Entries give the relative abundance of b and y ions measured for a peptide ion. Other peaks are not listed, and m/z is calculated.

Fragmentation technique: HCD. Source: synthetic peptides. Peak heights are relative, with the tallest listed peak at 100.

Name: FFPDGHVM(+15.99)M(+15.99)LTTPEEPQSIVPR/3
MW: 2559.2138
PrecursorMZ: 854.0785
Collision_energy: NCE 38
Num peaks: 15
175.119 21 y1+
272.172 39 y2+
295.144 14 b2+
371.240 18 y3+
484.324 5 y4+
571.356 24 y5+
576.306 2 y10++
699.415 12 y6+
701.304 3 b6+
796.468 100 y7+
925.510 24 y8+
1054.553 12 y9+
1151.605 63 y10+
1252.653 13 y11+
1353.701 10 y12+

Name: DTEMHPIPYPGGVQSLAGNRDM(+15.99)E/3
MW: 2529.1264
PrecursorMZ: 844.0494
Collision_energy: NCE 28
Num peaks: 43
148.060 3 y1+
217.082 3 b2+
295.096 3 y2+
346.124 5 b3+
404.666 3 y7++
410.123 2 y3+
461.208 8 y8++
461.210 8 b8++
542.742 4 b9++
566.224 6 y4+
614.224 34 b5+
619.779 4 b11++
648.290 15 b12++
675.309 4 y13++
680.267 13 y5+
697.824 7 b13++
711.277 5 b6+
723.836 18 y14++
737.288 99 y6+
761.853 4 b14++
805.367 15 y15++
805.369 15 b15++
808.325 100 y7+
824.361 56 b7+
853.894 3 y16++
897.430 3 b17++
921.409 32 y8+
921.413 32 b8+
1008.441 47 y9+
1061.013 3 b20++
1084.477 82 b9+
1118.526 6 b21++
1136.500 23 y10+
1235.568 2 y11+
1238.551 7 b11+
1292.590 2 y12+
1295.573 41 b12+
1349.611 4 y13+
1394.641 27 b13+
1446.664 3 y14+
1522.699 4 b14+
1609.728 2 y15+
1609.732 2 b15+

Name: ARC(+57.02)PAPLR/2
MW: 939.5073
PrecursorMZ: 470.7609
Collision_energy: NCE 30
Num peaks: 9
175.119 100 y1+
228.146 16 b2+
278.637 5 b5++
357.192 16 y6++
385.256 6 y3+
553.346 47 y5+
556.266 30 b5+
713.376 37 y6+
766.403 38 b7+

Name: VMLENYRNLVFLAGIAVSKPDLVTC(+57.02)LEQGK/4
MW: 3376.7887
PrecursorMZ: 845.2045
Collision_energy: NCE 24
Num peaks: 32
147.113 13 y1+
204.134 7 y2+
231.116 18 b2+
332.193 14 y3+
344.200 5 b3+
418.203 10 y7++
461.235 8 y4+
467.737 5 y8++
510.750 6 b8++
567.292 23 b9++
616.826 34 b10++
630.319 7 y11++
690.361 54 b11++
694.366 27 y12++
737.882 30 y13++
746.903 30 b12++
782.421 34 b13++
787.416 41 y14++
810.932 41 b14++
822.935 82 y15++
835.398 27 y7+
867.474 13 b15++
879.477 44 y16++
902.993 11 b16++
907.988 100 y17++
934.466 10 y8+
943.506 59 y18++
1000.048 14 y19++
1047.550 14 y9+
1073.583 27 y20++
1133.577 12 b9+
1232.646 13 b10+

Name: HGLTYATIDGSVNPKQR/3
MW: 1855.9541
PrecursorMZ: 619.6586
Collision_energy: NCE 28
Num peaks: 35
175.119 23 y1+
195.088 55 b2+
264.666 28 y4++
303.178 15 y2+
308.172 28 b3+
321.688 21 y5++
371.222 16 y6++
372.687 17 b7++
409.219 21 b4+
414.738 12 y7++
429.229 4 b8++
443.249 60 y8++
486.743 3 b9++
500.762 27 y9++
515.254 6 b10++
528.325 91 y4+
557.304 20 y10++
607.828 15 y11++
642.368 95 y5+
643.347 69 y12++
724.878 15 y13++
741.437 31 y6+
744.367 74 b7+
775.402 23 y14++
828.469 23 y7+
831.944 13 y15++
857.452 16 b8+
860.455 52 y16++
885.490 64 y8+
972.479 27 b9+
1000.517 100 y9+
1029.500 10 b10+
1113.601 20 y10+
1116.532 16 b11+
1214.649 11 y11+

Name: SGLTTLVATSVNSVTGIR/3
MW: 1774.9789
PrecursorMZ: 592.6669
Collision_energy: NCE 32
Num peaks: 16
145.061 11 b2+
175.119 39 y1+
258.145 23 b3+
288.203 9 y2+
345.224 13 y3+
359.193 12 b4+
446.272 11 y4+
545.341 32 y5+
573.324 10 b6+
632.373 52 y6+
672.393 16 b7+
746.416 100 y7+
845.484 23 y8+
932.516 28 y9+
1033.564 23 y10+
1104.601 22 y11+

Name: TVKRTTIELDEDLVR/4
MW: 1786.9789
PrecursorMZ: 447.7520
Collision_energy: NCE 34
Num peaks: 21
175.119 100 y1+
194.139 5 y3++
201.123 39 b2+
274.187 100 y2+
344.211 3 b6++
387.271 84 y3+
400.753 11 b7++
465.274 33 b8++
502.298 67 y4+
521.816 20 b9++
562.984 2 y14+++
579.330 37 b10++
586.367 5 b5+
631.341 22 y5+
643.851 3 b11++
687.415 6 b6+
701.365 4 b12++
746.368 6 y6+
800.499 8 b7+
929.541 16 b8+
1157.652 3 b10+

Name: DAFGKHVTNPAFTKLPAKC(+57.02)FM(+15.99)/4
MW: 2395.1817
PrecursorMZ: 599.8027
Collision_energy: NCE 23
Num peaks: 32
166.053 7 y1+
187.071 7 b2+
334.140 1 b3+
378.195 3 b7++
385.172 23 y6++
428.719 8 b8++
429.216 2 b12+++
441.714 8 y7++
476.246 14 y12+++
485.741 9 b9++
514.260 2 y13+++
543.291 19 b15+++
556.286 2 y9++
569.786 6 b11++
580.965 4 y15+++
599.321 100 b17+++
629.820 6 y10++
643.320 3 b12++
656.315 3 b6+
672.284 2 y5+
688.357 16 y18+++
693.844 8 b13++
713.865 20 y12++
737.380 22 y19+++
744.386 4 b20+++
755.383 3 b7+
757.891 14 b14++
769.337 37 y6+
770.886 6 y13++
814.433 10 b15++
821.410 5 y14++
882.421 4 y7+

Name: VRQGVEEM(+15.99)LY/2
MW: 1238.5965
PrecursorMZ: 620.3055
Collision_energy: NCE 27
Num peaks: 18
182.081 26 y1+
256.177 11 b2+
295.165 30 y2+
335.188 2 b6++
384.235 3 b3+
399.709 24 b7++
442.201 6 y3+
473.227 60 b8++
529.769 6 b9++
540.325 38 b5+
571.243 1 y4+
669.368 32 b6+
700.286 1 y5+
798.410 51 b7+
945.446 100 b8+
984.434 1 y8+
1058.530 24 b9+
1140.535 1 y9+

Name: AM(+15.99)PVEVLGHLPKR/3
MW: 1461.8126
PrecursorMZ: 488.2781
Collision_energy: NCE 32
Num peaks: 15
175.119 48 y1+
219.080 25 b2+
325.708 3 y5++
354.219 4 y6++
400.267 36 y3+
410.761 5 y7++
513.351 13 y4+
524.817 30 y9++
574.351 19 y10++
622.877 100 y11++
650.410 14 y5+
707.431 48 y6+
820.515 34 y7+
919.584 16 y8+
1048.626 25 y9+

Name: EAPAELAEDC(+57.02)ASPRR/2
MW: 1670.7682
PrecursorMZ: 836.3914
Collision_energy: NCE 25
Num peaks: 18
175.119 16 y1+
298.140 13 b3+
428.273 6 y3+
498.219 8 b5+
531.243 4 y9++
587.785 31 y10++
611.304 15 b6+
652.307 5 y11++
682.341 12 b7+
736.352 75 y13++
746.373 100 y6+
771.870 98 y14++
811.383 13 b8+
861.400 21 y7+
926.410 35 b9+
990.442 6 y8+
1061.479 6 y9+
1497.664 14 b14+

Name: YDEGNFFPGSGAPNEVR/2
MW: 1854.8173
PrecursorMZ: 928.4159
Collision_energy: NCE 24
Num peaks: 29
175.119 3 y1+
274.187 2 y2+
279.098 2 b2+
403.230 1 y3+
408.140 1 b3+
465.162 1 b4+
492.249 1 y10++
517.273 1 y4+
565.783 1 y11++
579.205 4 b5+
614.326 15 y5+
685.363 2 y6+
724.849 1 y14++
726.273 11 b6+
742.384 6 y7+
789.371 4 y15++
873.341 23 b7+
886.438 5 y9+
970.394 1 b8+
983.490 100 y10+
1114.448 2 b10+
1130.559 21 y11+
1171.469 1 b11+
1242.506 5 b12+
1277.627 5 y12+
1391.670 1 y13+
1448.692 1 y14+
1453.602 1 b14+
1681.713 1 b16+